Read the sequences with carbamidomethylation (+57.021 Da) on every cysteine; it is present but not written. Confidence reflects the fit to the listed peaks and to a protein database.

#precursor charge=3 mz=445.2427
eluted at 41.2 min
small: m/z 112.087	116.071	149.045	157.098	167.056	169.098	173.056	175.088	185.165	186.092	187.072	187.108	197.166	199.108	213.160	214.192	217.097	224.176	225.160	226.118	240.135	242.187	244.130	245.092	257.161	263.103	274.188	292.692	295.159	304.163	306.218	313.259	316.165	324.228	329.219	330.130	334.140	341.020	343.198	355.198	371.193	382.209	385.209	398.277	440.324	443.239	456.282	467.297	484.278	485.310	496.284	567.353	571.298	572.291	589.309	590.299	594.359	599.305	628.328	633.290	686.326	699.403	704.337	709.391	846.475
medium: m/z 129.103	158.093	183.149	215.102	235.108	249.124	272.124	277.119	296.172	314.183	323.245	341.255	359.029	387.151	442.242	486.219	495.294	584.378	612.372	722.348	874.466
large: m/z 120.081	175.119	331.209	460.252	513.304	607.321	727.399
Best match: KLVGDVDFEGVR - almost certain, 99%
Elemental formula: C59H96N16O19
Precursor mass error: +1.9 ppm
Matched intensity: 87%
Protein match: Bifunctional methylenetetrahydrofolate dehydrogenase/cyclohydrolase, mitochondrial (MTHFD2, P13995)
Taxon: Homo sapiens
Order not shown by the fragments: K1-L2
Fragment annotation: {"y1": 175.119, "y2": 274.188, "y3": 331.209, "y4": 460.252, "y5": 607.321, "y5^2+": 304.163, "y6": 722.348, "b2": 242.187, "b3": 341.255, "b4": 398.277, "b5": 513.304, "b6": 612.372, "b7": 727.399, "b8": 874.466, "y1-NH3": 158.093, "y2-NH3": 257.161, "y3-NH3": 314.183, "y4-H2O": 442.242, "y5-H2O": 589.309, "y5-NH3": 590.299, "y5-H2O^2+": 295.159, "y6-H2O": 704.337, "b2-H2O": 224.176, "b2-NH3": 225.160, "b3-H2O": 323.245, "b3-NH3": 324.228, "b5-H2O": 495.294, "b6-H2O": 594.359, "b7-H2O": 709.391, "b7-H2O^2+": 355.198, "b11-H2O^2+": 571.298, "a2": 214.192, "a3": 313.259, "a5": 485.310, "a6": 584.378, "a7": 699.403, "a8": 846.475, "internal-VG-CO": 129.103, "internal-VG": 157.098, "internal-GD": 173.056, "internal-LV-CO": 185.165, "internal-EG": 187.072, "internal-DV-CO": 187.108, "internal-LV": 213.160, "internal-DV": 215.102, "internal-DF-CO": 235.108, "internal-FE-CO": 249.124, "internal-DF": 263.103, "internal-VGD": 272.124, "internal-FE": 277.119, "internal-DVD": 330.130, "internal-FEG": 334.140, "internal-VGDV": 371.193, "internal-LVGD": 385.209, "internal-GDVD": 387.151, "imm. R-NH3": 112.087, "imm. F": 120.081}

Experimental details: Sample organism: Homo sapiens. The spectra were recorded with HCD fragmentation.